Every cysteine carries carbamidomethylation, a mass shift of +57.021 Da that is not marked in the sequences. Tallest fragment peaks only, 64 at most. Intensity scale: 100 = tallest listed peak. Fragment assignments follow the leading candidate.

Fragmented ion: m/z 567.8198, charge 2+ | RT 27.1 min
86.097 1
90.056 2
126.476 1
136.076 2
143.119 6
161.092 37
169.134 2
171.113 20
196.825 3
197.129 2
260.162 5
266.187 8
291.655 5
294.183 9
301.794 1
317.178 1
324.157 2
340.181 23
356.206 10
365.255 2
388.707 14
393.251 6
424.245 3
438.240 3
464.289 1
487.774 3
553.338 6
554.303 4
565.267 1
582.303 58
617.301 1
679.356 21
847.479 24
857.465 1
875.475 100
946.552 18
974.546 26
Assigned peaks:
- y1, 90.06
- int VA-CO, 143.12
- y2, 161.09
- int PV-CO, 169.13
- int VA, 171.11
- int PV, 197.13
- y3, 260.16
- b5++, 291.66
- int PPV, 294.18
- int PEP, 324.16
- b6++, 340.18
- b3, 356.21
- b7++, 388.71
- int PPVV, 393.25
- b8++, 438.24
- int PPVVA, 464.29
- b9++, 487.77
- y6, 553.34
- a5, 554.30
- b5, 582.30
- b6, 679.36
- a8, 847.48
- b8-H2O, 857.47
- b8, 875.48
- a9, 946.55
- b9, 974.55
Best match: RAQPEPPVVAA (confidence 99%)
Molecular formula: C50H83N15O15; Calculated mass: 1133.6193 Da; Precursor mass error: +5.1 ppm; Explained intensity: 94%; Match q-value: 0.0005; Protein's organism: Sordaria macrospora; Observed mass: 1133.625 Da; Specificity: one end was not made by the enzyme

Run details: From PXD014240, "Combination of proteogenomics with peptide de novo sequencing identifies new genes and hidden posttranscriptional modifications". Sample organism: Sordaria macrospora. Experimental condition: strain: R19027 (wild type); genotype: wild type; genome: PRJNA391581; material: mycelium; time: 7 days; medium: BMM liquid medium; method: trypsin digestion, pH 8. Peptides were produced with trypsin as the protease.